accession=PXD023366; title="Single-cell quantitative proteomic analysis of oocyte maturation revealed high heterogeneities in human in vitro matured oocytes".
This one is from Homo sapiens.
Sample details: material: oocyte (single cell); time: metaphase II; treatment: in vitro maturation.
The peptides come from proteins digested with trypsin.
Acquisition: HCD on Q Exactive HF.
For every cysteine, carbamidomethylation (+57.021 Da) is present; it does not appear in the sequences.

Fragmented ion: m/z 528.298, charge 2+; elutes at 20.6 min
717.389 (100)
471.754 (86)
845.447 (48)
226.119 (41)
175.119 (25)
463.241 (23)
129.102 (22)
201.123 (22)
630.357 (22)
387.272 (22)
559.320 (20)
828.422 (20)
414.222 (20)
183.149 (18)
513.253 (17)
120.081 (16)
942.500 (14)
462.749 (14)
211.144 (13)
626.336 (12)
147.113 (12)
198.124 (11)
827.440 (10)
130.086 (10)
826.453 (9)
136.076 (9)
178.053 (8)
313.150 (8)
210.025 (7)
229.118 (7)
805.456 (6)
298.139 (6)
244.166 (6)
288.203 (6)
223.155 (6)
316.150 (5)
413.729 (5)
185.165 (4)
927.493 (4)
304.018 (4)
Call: LPQSAGDLVR (99%)
Modified residues: none | Formula: C45H78N14O15 | Monoisotopic mass: 1054.5771 Da | Cleavages seen: 7 of 9 | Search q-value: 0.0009 | Protein match: Protein N-terminal asparagine amidohydrolase (NTAN1, Q96AB6) | Position in protein: 12-21
Peak assignments: y7 at 717.389 | y9 2+ at 471.754 | y8 at 845.447 | internal PQ at 226.119 | y1 at 175.119 | y9-NH3 2+ at 463.241 | y6 at 630.357 | y3 at 387.272 | y5 at 559.320 | y8-NH3 at 828.422 | y8-H2O 2+ at 414.222 | a2 at 183.149 | y9 at 942.500 | y9-H2O 2+ at 462.749 | b2 at 211.144 | internal PQ-CO at 198.124 | y8-H2O at 827.440 | internal PQS at 313.150
Looks chimeric with: DLSLLSHGGR, charge 2, m/z 527.79; its peaks: b2 at 229.118 | b3 at 316.150 | y5 at 513.253 | y6 at 626.336 | y8 at 826.453